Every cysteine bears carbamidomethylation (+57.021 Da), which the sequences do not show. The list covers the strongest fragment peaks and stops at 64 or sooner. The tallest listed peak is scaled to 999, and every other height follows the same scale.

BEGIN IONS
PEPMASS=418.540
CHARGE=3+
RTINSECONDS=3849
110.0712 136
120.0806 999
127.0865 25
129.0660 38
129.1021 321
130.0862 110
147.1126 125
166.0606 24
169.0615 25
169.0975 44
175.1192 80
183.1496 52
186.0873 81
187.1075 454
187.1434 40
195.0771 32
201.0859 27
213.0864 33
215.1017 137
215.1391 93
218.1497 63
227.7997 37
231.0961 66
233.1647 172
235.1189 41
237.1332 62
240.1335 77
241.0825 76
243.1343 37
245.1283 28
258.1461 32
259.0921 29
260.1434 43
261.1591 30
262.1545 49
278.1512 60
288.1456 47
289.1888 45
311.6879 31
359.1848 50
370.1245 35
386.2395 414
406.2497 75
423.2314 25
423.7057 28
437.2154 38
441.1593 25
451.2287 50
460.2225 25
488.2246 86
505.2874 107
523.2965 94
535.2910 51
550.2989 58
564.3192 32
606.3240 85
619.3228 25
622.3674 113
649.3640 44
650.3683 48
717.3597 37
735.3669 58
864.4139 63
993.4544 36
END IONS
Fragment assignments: y1 = 147.1126 | y2 = 278.1512 | y3 = 406.2497 | y4 = 535.2910 | y5 = 606.3240 | y6 = 735.3669 | y7 = 864.4139 | y8 = 993.4544 | b2 = 261.1591 | y1-18 = 129.1021 | y1-17 = 130.0862 | y2-18 = 260.1434 | y6-18 = 717.3597 | y6-18^2 = 359.1848 | y7-18^2 = 423.7057 | y8-18^2 = 488.2246 | a2 = 233.1647 | internal-AEKM = 460.2225 | Imm-F = 120.0806
Hits:
1. FLEEEAEKMK (prob. 99%)
Formula: C55H88N12O19S
Monoisotopic mass: 1252.6009 Da
Measured neutral mass: 1252.598 Da

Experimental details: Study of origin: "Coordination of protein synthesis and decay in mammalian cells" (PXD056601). The sample is from Mus musculus. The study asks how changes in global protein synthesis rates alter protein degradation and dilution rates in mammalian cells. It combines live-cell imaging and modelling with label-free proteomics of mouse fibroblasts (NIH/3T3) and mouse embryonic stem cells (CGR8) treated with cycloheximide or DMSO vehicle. The sample was digested using trypsin. Spectra from Orbitrap Exploris 480, fragmentation method HCD.